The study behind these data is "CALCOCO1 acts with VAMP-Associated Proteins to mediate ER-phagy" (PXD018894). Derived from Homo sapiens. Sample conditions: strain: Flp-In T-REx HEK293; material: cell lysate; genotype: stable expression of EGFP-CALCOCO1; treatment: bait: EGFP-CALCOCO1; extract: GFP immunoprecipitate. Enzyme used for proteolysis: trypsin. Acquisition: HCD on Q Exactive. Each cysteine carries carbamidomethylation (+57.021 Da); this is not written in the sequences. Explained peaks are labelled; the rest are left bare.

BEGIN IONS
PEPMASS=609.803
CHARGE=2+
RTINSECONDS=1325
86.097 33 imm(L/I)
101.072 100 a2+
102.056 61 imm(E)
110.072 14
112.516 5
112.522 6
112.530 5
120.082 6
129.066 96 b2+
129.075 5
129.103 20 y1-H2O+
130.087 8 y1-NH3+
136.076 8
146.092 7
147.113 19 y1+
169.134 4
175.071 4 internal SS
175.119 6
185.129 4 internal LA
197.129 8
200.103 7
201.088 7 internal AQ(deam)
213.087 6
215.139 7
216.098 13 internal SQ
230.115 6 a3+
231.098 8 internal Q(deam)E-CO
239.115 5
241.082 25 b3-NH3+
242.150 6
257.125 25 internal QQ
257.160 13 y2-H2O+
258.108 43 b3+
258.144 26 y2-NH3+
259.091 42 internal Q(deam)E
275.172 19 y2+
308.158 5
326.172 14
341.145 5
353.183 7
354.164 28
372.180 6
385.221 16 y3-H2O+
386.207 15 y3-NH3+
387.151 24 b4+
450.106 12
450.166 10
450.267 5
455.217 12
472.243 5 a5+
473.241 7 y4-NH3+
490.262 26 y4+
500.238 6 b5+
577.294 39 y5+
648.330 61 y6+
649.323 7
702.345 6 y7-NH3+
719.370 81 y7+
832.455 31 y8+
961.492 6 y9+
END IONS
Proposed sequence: GAQ(deam)ELAASSQQK
Assignment confidence: 0.98
Modified residues: deamidation on Q3
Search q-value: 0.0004
Organism: Homo sapiens
Neutral mass: 1217.591 Da